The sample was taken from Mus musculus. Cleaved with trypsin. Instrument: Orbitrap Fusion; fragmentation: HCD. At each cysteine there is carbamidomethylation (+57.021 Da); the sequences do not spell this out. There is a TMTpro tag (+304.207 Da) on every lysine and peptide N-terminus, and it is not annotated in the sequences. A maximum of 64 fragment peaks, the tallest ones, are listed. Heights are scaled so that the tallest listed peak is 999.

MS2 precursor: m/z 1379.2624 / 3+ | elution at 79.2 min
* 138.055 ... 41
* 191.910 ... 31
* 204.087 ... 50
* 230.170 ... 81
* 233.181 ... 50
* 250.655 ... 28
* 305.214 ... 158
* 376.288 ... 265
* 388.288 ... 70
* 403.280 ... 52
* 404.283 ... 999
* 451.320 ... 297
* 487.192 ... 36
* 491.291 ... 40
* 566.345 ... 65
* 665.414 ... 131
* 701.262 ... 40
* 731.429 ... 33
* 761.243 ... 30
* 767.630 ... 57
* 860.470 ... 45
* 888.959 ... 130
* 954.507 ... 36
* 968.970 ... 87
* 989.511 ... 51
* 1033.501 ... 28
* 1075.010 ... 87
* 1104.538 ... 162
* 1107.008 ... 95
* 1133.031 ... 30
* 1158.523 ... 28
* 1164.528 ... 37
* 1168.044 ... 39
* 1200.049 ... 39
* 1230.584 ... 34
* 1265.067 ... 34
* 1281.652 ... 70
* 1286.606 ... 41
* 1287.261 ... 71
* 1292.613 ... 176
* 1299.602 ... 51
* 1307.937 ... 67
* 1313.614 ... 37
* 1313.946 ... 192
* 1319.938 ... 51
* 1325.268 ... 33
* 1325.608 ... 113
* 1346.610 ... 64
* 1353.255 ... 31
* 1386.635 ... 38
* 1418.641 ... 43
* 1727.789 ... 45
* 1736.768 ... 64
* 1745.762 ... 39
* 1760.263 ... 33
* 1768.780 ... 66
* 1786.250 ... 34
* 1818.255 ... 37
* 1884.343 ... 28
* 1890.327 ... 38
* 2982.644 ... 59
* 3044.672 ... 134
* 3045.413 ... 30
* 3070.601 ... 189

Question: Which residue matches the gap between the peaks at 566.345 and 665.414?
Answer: They sit 99.069 apart, and that matches valine (V) (residue mass 99.068).

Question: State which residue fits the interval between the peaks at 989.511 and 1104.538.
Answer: The distance between the peaks is 115.027, which fits the residue mass of aspartate (D), 115.027.

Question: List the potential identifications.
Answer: VPTEEEDGS[Phospho]S[Phospho]LEADM[Oxidation]ECPNQRPTESSDVDK (confidence 0.99)

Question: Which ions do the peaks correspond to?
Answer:
tag ion	305.214
a1	376.288
b1	404.283
y1	451.320
y2	566.345
y3	665.414
int PTEEED	701.262
b4	731.429
b5	860.470
y13²⁺	888.959
y6	954.507
y14²⁺	968.970
b6	989.511
y15²⁺	1033.501
y16-CH4SO²⁺	1075.010
b7	1104.538
y16²⁺	1107.008
y17²⁺	1164.528
y18-CH4SO²⁺	1168.044
y18²⁺	1200.049
b9-H3PO4	1230.584
y9	1281.652
precursor-H3PO4³⁺	1346.610